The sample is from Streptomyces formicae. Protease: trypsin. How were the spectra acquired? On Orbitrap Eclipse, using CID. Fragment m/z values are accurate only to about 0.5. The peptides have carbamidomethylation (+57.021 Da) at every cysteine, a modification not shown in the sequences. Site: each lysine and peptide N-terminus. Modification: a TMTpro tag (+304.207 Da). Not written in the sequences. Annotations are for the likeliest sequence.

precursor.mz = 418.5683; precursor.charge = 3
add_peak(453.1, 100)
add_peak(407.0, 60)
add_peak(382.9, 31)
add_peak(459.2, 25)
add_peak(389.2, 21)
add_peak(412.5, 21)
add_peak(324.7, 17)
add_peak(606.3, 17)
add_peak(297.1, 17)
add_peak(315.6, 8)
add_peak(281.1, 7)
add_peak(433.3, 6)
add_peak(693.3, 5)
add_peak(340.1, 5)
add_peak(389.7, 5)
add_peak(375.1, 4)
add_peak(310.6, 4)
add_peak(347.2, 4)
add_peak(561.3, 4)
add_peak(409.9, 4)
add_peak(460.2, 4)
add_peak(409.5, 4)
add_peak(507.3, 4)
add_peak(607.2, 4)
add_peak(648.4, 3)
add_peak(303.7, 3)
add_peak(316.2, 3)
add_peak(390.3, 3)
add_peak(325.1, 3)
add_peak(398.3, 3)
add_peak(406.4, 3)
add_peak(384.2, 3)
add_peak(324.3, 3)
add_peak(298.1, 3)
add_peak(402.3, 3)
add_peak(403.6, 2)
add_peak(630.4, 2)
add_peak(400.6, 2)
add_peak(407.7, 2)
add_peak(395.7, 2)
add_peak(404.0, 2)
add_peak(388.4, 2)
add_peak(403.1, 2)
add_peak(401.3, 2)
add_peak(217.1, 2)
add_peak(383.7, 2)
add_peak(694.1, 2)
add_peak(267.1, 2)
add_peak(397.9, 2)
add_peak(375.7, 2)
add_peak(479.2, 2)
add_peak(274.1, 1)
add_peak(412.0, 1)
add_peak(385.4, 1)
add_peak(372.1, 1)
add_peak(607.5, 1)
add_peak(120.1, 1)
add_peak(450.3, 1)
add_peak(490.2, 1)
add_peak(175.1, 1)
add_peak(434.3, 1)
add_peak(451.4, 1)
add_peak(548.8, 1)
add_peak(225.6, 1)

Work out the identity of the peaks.
y(5)(2+)	303.7
b(3)(2+)	324.7
y(6)(2+)	347.2
b(4)-H2O(2+)	389.2
b(4)(2+)	398.3
y(3)	402.3
prec-H2O(3+)	412.5
b(1)	433.3
b(1) isotope	434.3
y(4)	459.2
y(4) isotope	460.2
b(2)	561.3
y(5)	606.3
y(5) isotope	607.2
b(3)-H2O	630.4
b(3)	648.4
y(6)	693.3
y(6) isotope	694.1

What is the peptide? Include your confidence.
  QQSFGQVR | near certain